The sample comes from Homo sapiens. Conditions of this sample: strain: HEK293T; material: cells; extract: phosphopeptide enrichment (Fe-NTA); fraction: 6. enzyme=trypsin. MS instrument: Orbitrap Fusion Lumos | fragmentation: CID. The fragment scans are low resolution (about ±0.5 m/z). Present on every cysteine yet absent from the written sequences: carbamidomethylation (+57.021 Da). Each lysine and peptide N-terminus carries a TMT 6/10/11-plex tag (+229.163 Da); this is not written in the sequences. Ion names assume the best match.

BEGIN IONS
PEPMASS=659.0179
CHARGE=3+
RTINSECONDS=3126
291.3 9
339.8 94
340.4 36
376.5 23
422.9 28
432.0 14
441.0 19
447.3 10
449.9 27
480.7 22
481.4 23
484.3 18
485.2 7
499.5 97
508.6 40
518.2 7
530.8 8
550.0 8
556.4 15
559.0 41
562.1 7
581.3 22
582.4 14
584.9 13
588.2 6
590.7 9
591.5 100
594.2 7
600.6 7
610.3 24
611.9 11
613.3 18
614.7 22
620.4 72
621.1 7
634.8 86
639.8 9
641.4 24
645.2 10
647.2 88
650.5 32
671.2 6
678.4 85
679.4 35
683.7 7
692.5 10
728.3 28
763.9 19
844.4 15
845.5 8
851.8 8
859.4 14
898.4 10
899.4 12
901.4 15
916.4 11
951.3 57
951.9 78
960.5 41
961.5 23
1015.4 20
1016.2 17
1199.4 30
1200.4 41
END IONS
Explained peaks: 484.3 y4, 581.3 y5 +P, 291.3 y5^2, 678.4 y6 +P, 339.8 y6^2, 859.4 y7 +T(ph), 960.5 y8 +T, 480.7 y8^2, 671.2 b5, 728.3 b6 +G, 916.4 b8 +ST, 1015.4 b9 +V, 508.6 b9^2, 559.0 b10^2 +T, 901.4 b16^2, 432.0 y8-98^2, 449.9 b8-18^2, 499.5 b9-18^2, 550.0 b10-18^2, 600.6 b11-98^2, 851.8 b15^2 or b16-98^2, 679.4 y6+i, 961.5 y8+i
Sequence: PTGSVGSTVTT(ph)PPPLVR (prob. 95%)
Mods: phosphorylation on T11
Monoisotopic mass: 1974.0390 Da
Matched intensity: 40%
Bond coverage: 9 of 16
Organism: Homo sapiens
Measured neutral mass: 1974.032 Da
Order not shown by the fragments: P1-V5, S7-T8, P14-V16